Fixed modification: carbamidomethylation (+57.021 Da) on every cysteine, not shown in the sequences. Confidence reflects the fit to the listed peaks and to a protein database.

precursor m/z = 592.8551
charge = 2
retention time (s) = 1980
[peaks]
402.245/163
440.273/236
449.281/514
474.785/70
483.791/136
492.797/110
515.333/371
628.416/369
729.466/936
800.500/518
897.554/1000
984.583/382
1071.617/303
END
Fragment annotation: 897.554 y_8, 729.466 y_6, 800.500 y_7, 449.281 y_8^2, 984.583 y_9, 1071.617 y_10, 440.273 y_8-H2O^2, 483.791 y_9-H2O^2, 492.797 y_9^2
Call: LSSPAVQISLR[Methyl] (confidence 0.80)
Observed mass: 1183.696 Da

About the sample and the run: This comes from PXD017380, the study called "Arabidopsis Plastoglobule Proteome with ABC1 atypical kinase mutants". Derived from Arabidopsis thaliana. Experimental condition: strain: Col-0; time: 2.5 weeks growth; medium: soil, 16 hour photoperiod. Protease for the digest: trypsin. The instrument was Q Exactive.